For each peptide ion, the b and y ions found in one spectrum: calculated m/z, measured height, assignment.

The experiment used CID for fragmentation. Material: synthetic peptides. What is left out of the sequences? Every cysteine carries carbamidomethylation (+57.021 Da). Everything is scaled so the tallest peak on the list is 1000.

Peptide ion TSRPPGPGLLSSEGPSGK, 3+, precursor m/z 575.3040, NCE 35
add_peak(488.78, 1000) b10++;
add_peak(748.35, 566) y8;
add_peak(640.34, 361) b13++;
add_peak(432.24, 312) b9++;
add_peak(445.24, 239) y5;
add_peak(532.30, 221) b11++;
add_peak(661.32, 213) y7;
add_peak(668.85, 198) b14++;
add_peak(863.47, 125) b9;
add_peak(861.43, 125) y9;
add_peak(388.22, 101) y4;
add_peak(760.89, 76) b16++;
add_peak(431.22, 75) y9++;
add_peak(750.39, 66) b8;
add_peak(768.41, 63) y16++;
add_peak(564.80, 33) y12++;
add_peak(596.32, 29) b6;
add_peak(375.70, 26) b8++;
add_peak(976.56, 22) b10;
add_peak(789.40, 21) b17++;
add_peak(345.19, 20) b3;
add_peak(690.36, 18) y15++;
add_peak(374.68, 18) y8++;
add_peak(974.52, 15) y10;
add_peak(204.13, 13) y2;
add_peak(487.76, 13) y10++;
add_peak(811.93, 12) y17++;
add_peak(347.19, 11) b7++;
add_peak(291.17, 7) y3;
add_peak(1031.54, 7) y11;
add_peak(189.09, 5) b2;
add_peak(539.29, 4) b5;
add_peak(331.16, 3) y7++;
add_peak(442.24, 3) b4;
add_peak(1063.59, 3) b11;
add_peak(1185.61, 2) y13;
add_peak(298.66, 2) b6++;
add_peak(593.31, 1) y13++;
add_peak(270.15, 1) b5++;
add_peak(173.10, 1) b3++;
add_peak(287.65, 1) y6++;
add_peak(575.81, 1) b12++;
add_peak(574.28, 1) y6;
add_peak(693.37, 1) b7;
add_peak(1128.59, 1) y12;
add_peak(1150.62, 1) b12

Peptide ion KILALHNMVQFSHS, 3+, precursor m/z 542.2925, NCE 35
add_peak(748.89, 1000) y13++;
add_peak(692.35, 931) y12++;
add_peak(510.80, 383) b9++;
add_peak(704.34, 307) y6;
add_peak(605.27, 210) y5;
add_peak(475.21, 206) y8++;
add_peak(461.27, 203) b8++;
add_peak(395.75, 196) b7++;
add_peak(635.80, 161) y11++;
add_peak(477.21, 154) y4;
add_peak(676.45, 115) b6;
add_peak(835.38, 111) y7;
add_peak(949.42, 106) y8;
add_peak(648.37, 101) b11++;
add_peak(600.28, 99) y10++;
add_peak(330.14, 76) y3;
add_peak(338.73, 68) b6++;
add_peak(243.11, 59) y2;
add_peak(355.27, 58) b3;
add_peak(242.19, 46) b2;
add_peak(574.83, 39) b10++;
add_peak(426.31, 36) b4;
add_peak(418.19, 25) y7++;
add_peak(921.53, 23) b8;
add_peak(790.49, 21) b7;
add_peak(1086.48, 17) y9;
add_peak(270.20, 13) b5++;
add_peak(1020.60, 13) b9;
add_peak(239.11, 10) y4++;
add_peak(303.14, 8) y5++;
add_peak(178.14, 4) b3++;
add_peak(539.39, 1) b5;
add_peak(1148.66, 1) b10;
add_peak(165.57, 1) y3++

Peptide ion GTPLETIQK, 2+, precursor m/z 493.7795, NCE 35
add_peak(414.74, 1000) y7++;
add_peak(828.48, 45) y7;
add_peak(840.45, 26) b8;
add_peak(618.35, 25) y5;
add_peak(369.21, 18) b4;
add_peak(731.43, 9) y6;
add_peak(147.11, 8) y1;
add_peak(159.08, 8) b2;
add_peak(599.30, 6) b6;
add_peak(275.17, 5) y2;
add_peak(388.26, 5) y3;
add_peak(712.39, 5) b7;
add_peak(366.22, 4) y6++;
add_peak(256.13, 3) b3;
add_peak(489.30, 1) y4;
add_peak(498.26, 1) b5;
add_peak(245.16, 1) y4++;
add_peak(929.53, 1) y8

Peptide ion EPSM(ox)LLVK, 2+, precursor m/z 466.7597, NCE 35
add_peak(147.11, 1000) y1;
add_peak(246.18, 891) y2;
add_peak(359.27, 518) y3;
add_peak(472.35, 485) y4;
add_peak(353.71, 367) y6++;
add_peak(706.42, 144) y6;
add_peak(786.41, 113) b7;
add_peak(402.24, 92) y7++;
add_peak(803.47, 62) y7;
add_peak(574.25, 61) b5;
add_peak(619.38, 33) y5;
add_peak(687.34, 26) b6;
add_peak(227.10, 17) b2;
add_peak(314.13, 11) b3;
add_peak(310.20, 4) y5++

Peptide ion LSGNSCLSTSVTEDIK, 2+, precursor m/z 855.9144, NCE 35
add_peak(979.49, 1000) y9;
add_peak(791.41, 493) y7;
add_peak(605.31, 417) y5;
add_peak(1092.58, 346) y10;
add_peak(892.46, 306) y8;
add_peak(1252.61, 304) y11;
add_peak(704.38, 194) y6;
add_peak(732.33, 190) b7;
add_peak(819.37, 179) b8;
add_peak(1339.64, 177) y12;
add_peak(755.86, 152) y14++;
add_peak(1451.63, 146) b14;
add_peak(799.37, 107) y15++;
add_peak(1106.51, 84) b11;
add_peak(504.27, 79) y4;
add_peak(375.22, 76) y3;
add_peak(626.81, 56) y11++;
add_peak(727.35, 50) y13++;
add_peak(260.20, 49) y2;
add_peak(1564.72, 47) b15;
add_peak(459.22, 45) b5;
add_peak(1336.60, 44) b13;
add_peak(670.32, 43) y12++;
add_peak(920.41, 38) b9;
add_peak(1207.56, 37) b12;
add_peak(1510.71, 36) y14;
add_peak(1007.45, 36) b10;
add_peak(619.25, 34) b6;
add_peak(372.19, 21) b4;
add_peak(490.25, 20) y9++;
add_peak(1453.68, 12) y13;
add_peak(1597.74, 7) y15

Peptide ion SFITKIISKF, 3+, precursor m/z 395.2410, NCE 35
add_peak(475.31, 1000) y8++;
add_peak(235.11, 166) b2;
add_peak(418.77, 99) y7++;
add_peak(166.09, 58) y1;
add_peak(381.21, 54) y3;
add_peak(494.30, 34) y4;
add_peak(304.19, 31) y5++;
add_peak(368.24, 28) y6++;
add_peak(345.71, 23) b6++;
add_peak(548.84, 19) y9++;
add_peak(577.33, 15) b5;
add_peak(348.19, 14) b3;
add_peak(289.17, 12) b5++;
add_peak(449.24, 10) b4;
add_peak(607.38, 9) y5;
add_peak(247.65, 8) y4++;
add_peak(690.42, 6) b6;
add_peak(402.25, 4) b7++;
add_peak(735.48, 3) y6;
add_peak(294.18, 3) y2;
add_peak(445.77, 1) b8++;
add_peak(836.52, 1) y7;
add_peak(147.59, 1) y2++;
add_peak(803.50, 1) b7;
add_peak(890.53, 1) b8

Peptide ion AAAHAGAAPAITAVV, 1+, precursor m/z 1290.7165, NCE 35
add_peak(1173.64, 1000) b14;
add_peak(621.31, 510) b8;
add_peak(902.48, 407) b11;
add_peak(1074.57, 371) b13;
add_peak(1003.53, 134) b12;
add_peak(550.27, 127) b7;
add_peak(789.40, 114) b10;
add_peak(1077.61, 106) y12;
add_peak(1148.64, 59) y13;
add_peak(670.41, 58) y7;
add_peak(741.45, 31) y8;
add_peak(479.24, 28) b6;
add_peak(422.21, 24) b5;
add_peak(940.55, 19) y11;
add_peak(718.36, 17) b9;
add_peak(869.51, 11) y10;
add_peak(1219.68, 5) y14;
add_peak(502.32, 1) y5;
add_peak(389.24, 1) y4

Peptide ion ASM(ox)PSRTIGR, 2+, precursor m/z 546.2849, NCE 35
add_peak(393.73, 1000) y7++;
add_peak(467.25, 982) y8++;
add_peak(917.45, 892) b9;
add_peak(446.27, 827) y4;
add_peak(175.12, 604) y1;
add_peak(510.77, 386) y9++;
add_peak(786.46, 284) y7;
add_peak(345.21, 239) y6++;
add_peak(345.22, 239) y3;
add_peak(232.14, 214) y2;
add_peak(459.23, 190) b9++;
add_peak(306.11, 180) b3;
add_peak(860.43, 175) b8;
add_peak(374.18, 152) b7++;
add_peak(747.35, 111) b7;
add_peak(490.20, 99) b5;
add_peak(646.30, 97) b6;
add_peak(430.72, 65) b8++;
add_peak(933.49, 46) y8;
add_peak(689.41, 44) y6;
add_peak(323.65, 36) b6++

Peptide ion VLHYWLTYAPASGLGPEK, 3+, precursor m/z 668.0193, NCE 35
add_peak(855.46, 1000) y9;
add_peak(574.30, 576) b9++;
add_peak(428.23, 462) y9++;
add_peak(895.45, 439) y16++;
add_peak(545.28, 256) y11++;
add_peak(1147.59, 245) b9;
add_peak(926.49, 216) y10;
add_peak(652.35, 212) y13++;
add_peak(786.91, 203) b14++;
add_peak(538.78, 199) b8++;
add_peak(600.34, 173) y6;
add_peak(863.95, 170) b16++;
add_peak(815.42, 161) b15++;
add_peak(463.75, 157) y10++;
add_peak(687.37, 154) y7;
add_peak(758.40, 152) y8;
add_peak(430.23, 143) y4;
add_peak(457.25, 114) b7++;
add_peak(1076.56, 102) b8;
add_peak(951.99, 101) y17++;
add_peak(730.37, 101) b13++;
add_peak(812.45, 97) b6;
add_peak(745.39, 97) y14++;
add_peak(701.86, 93) b12++;
add_peak(928.47, 91) b17++;
add_peak(373.21, 89) y3;
add_peak(543.31, 88) y5;
add_peak(622.83, 84) b10++;
add_peak(913.49, 81) b7;
add_peak(276.16, 57) y2;
add_peak(300.67, 54) y6++;
add_peak(826.92, 51) y15++;
add_peak(379.71, 46) y8++;
add_peak(1089.56, 45) y11;
add_peak(699.36, 41) b5;
add_peak(344.19, 27) y7++;
add_peak(350.22, 27) b3;
add_peak(213.16, 15) b2;
add_peak(257.14, 11) b4++;
add_peak(1190.61, 7) y12;
add_peak(272.16, 4) y5++;
add_peak(1244.65, 3) b10

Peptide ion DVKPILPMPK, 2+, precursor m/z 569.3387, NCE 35
add_peak(795.48, 1000) y7;
add_peak(462.29, 432) y8++;
add_peak(511.83, 292) y9++;
add_peak(894.51, 81) b8;
add_peak(472.26, 75) y4;
add_peak(398.24, 68) y7++;
add_peak(244.17, 56) y2;
add_peak(666.42, 41) b6;
add_peak(923.57, 34) y8;
add_peak(585.34, 24) y5;
add_peak(698.43, 23) y6;
add_peak(343.20, 17) b3;
add_peak(553.33, 15) b5;
add_peak(375.21, 10) y3;
add_peak(440.25, 8) b4;
add_peak(991.56, 8) b9;
add_peak(215.10, 6) b2;
add_peak(496.29, 5) b9++;
add_peak(382.24, 4) b7++;
add_peak(763.47, 3) b7;
add_peak(277.17, 2) b5++;
add_peak(293.18, 1) y5++;
add_peak(1022.64, 1) y9

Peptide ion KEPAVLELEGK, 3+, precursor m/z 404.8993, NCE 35
add_peak(525.30, 1000) b5;
add_peak(344.70, 837) y6++;
add_peak(575.30, 714) y5;
add_peak(319.70, 580) b6++;
add_peak(384.22, 550) b7++;
add_peak(446.26, 478) y4;
add_peak(333.18, 303) y3;
add_peak(426.23, 285) b4;
add_peak(638.39, 260) b6;
add_peak(688.39, 231) y6;
add_peak(440.76, 199) b8++;
add_peak(204.13, 118) y2;
add_peak(505.28, 104) b9++;
add_peak(288.16, 99) y5++;
add_peak(394.23, 81) y7++;
add_peak(263.16, 69) b5++;
add_peak(767.43, 56) b7;
add_peak(542.80, 31) y10++;
add_peak(223.63, 30) y4++;
add_peak(478.28, 27) y9++;
add_peak(355.20, 26) b3;
add_peak(533.79, 25) b10++;
add_peak(147.11, 20) y1;
add_peak(258.14, 15) b2;
add_peak(429.75, 4) y8++;
add_peak(787.46, 3) y7;
add_peak(167.09, 2) y3++;
add_peak(880.51, 2) b8;
add_peak(858.49, 1) y8;
add_peak(178.10, 1) b3++

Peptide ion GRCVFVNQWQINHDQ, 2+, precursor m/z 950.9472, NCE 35
add_peak(877.91, 1000) b14++;
add_peak(1388.69, 308) b11;
add_peak(820.40, 281) b13++;
add_peak(1275.61, 208) b10;
add_peak(1147.55, 186) b9;
add_peak(719.37, 169) b6;
add_peak(1502.73, 167) b12;
add_peak(513.21, 166) y4;
add_peak(1182.53, 135) y9;
add_peak(626.29, 119) y5;
add_peak(399.16, 114) y3;
add_peak(961.47, 99) b8;
add_peak(833.41, 95) b7;
add_peak(940.43, 92) y7;
add_peak(620.30, 70) b5;
add_peak(754.35, 48) y6;
add_peak(1428.67, 46) y11;
add_peak(1281.60, 40) y10;
add_peak(473.23, 39) b4;
add_peak(751.87, 28) b12++;
add_peak(922.44, 27) y14++;
add_peak(1068.49, 22) y8;
add_peak(844.39, 21) y13++;
add_peak(764.37, 16) y12++;
add_peak(374.16, 12) b3;
add_peak(481.24, 12) b8++;
add_peak(641.30, 11) y10++;
add_peak(638.31, 11) b10++;
add_peak(1687.76, 10) y13;
add_peak(574.28, 7) b9++;
add_peak(1639.79, 6) b13;
add_peak(417.21, 5) b7++;
add_peak(1527.73, 5) y12

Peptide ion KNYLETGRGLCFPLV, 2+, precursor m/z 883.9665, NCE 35
add_peak(825.43, 1000) b14++;
add_peak(749.38, 446) b6;
add_peak(1439.71, 314) b12;
add_peak(720.36, 279) b12++;
add_peak(768.89, 204) b13++;
add_peak(1119.60, 186) y10;
add_peak(1132.61, 154) b10;
add_peak(328.22, 149) y3;
add_peak(1248.64, 116) y11;
add_peak(1018.55, 109) y9;
add_peak(962.51, 96) b8;
add_peak(1019.53, 94) b9;
add_peak(475.29, 91) y4;
add_peak(648.34, 69) b5;
add_peak(1638.83, 63) y14;
add_peak(646.82, 59) b11++;
add_peak(748.41, 56) y6;
add_peak(635.32, 52) y5;
add_peak(1292.64, 49) b11;
add_peak(1524.79, 48) y13;
add_peak(1361.72, 47) y12;
add_peak(961.53, 42) y8;
add_peak(805.43, 37) y7;
add_peak(806.40, 32) b7;
add_peak(519.29, 31) b4;
add_peak(510.27, 23) b9++;
add_peak(681.37, 20) y12++;
add_peak(406.21, 19) b3;
add_peak(560.30, 7) y10++;
add_peak(481.27, 6) y8++;
add_peak(1649.85, 6) b14;
add_peak(1536.76, 4) b13